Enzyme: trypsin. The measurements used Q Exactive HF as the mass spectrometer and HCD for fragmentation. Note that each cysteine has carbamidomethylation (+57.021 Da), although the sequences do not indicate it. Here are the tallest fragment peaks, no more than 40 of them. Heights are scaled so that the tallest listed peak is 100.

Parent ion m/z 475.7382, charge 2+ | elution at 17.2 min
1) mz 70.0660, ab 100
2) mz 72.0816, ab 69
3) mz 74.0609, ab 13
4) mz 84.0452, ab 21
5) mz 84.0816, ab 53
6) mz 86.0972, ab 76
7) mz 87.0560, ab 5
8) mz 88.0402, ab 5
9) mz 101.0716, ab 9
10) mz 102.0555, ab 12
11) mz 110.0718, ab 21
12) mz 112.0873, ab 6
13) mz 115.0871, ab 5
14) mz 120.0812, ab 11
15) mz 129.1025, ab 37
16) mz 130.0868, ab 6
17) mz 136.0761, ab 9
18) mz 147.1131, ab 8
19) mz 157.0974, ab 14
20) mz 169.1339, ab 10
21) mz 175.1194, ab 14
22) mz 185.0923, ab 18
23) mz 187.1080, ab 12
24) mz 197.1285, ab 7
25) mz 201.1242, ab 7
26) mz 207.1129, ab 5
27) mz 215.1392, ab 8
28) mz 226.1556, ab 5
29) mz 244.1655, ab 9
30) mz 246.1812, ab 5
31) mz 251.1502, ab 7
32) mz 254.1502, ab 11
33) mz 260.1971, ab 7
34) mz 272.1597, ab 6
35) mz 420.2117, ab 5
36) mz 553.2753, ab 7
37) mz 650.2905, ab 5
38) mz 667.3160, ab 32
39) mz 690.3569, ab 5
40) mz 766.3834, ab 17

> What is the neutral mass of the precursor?
Taking the proton mass 1.00728 off the m/z and then multiplying by 2 gives 949.462 Da.

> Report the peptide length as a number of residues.
Residues: 8.

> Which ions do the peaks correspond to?
y1+	175.1194
y4+	553.2753
y5+	667.3160
y6+	766.3834
b2+	185.0923
y5-NH3+	650.2905
a2+	157.0974
internal-PV-CO	169.1339
internal-PV	197.1285
immonium P	70.0660
immonium V	72.0816
immonium Q-NH3	84.0452
immonium N	87.0560
immonium Q	101.0716
immonium R-NH3	112.0873
immonium Y	136.0761

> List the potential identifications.
SPVNSYQR (0.99)

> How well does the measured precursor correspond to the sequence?
Taking 475.7381 as the calculated m/z, the error equals +0.1 ppm.